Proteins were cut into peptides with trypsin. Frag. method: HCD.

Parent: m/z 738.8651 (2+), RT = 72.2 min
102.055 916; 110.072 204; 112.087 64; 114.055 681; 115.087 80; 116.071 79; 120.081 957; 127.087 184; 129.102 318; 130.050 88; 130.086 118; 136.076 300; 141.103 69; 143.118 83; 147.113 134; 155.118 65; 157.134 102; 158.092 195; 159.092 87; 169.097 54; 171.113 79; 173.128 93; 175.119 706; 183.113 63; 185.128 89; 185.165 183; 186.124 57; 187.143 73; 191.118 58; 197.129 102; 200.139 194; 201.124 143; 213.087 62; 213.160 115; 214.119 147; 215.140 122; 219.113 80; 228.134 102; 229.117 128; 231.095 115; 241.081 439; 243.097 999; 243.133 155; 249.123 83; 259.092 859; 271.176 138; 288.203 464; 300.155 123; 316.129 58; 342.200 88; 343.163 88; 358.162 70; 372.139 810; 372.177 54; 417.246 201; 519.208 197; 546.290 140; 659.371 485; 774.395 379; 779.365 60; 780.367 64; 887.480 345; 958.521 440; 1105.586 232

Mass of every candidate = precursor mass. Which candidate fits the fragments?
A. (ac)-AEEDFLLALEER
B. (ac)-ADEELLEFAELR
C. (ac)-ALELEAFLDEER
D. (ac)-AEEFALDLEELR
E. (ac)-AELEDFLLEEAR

The peptide is (ac)-AEEFALDLEELR (D).

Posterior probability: 99%
Peak identities: immonium E (102.055), immonium R-NH3 (112.087), b1 (114.055), immonium F (120.081), internal AL-CO (157.134), y1-NH3 (158.092), y1 (175.119), internal AL (185.128), internal FA-CO (191.118), internal LD-CO (201.124), internal LE-CO (215.140), internal FA (219.113), internal LD (229.117), internal EE-CO (231.095), internal EE-H2O (241.081), b2 (243.097), internal LE (243.133), internal EE (259.092), y2-NH3 (271.176), y2 (288.203), internal ALD (300.155), internal LDL (342.200), internal DLE (358.162), b3 (372.139), internal LEE (372.177), y3 (417.246), b4 (519.208), y4 (546.290), y5 (659.371), y6 (774.395), y7 (887.480), y8 (958.521), y9 (1105.586)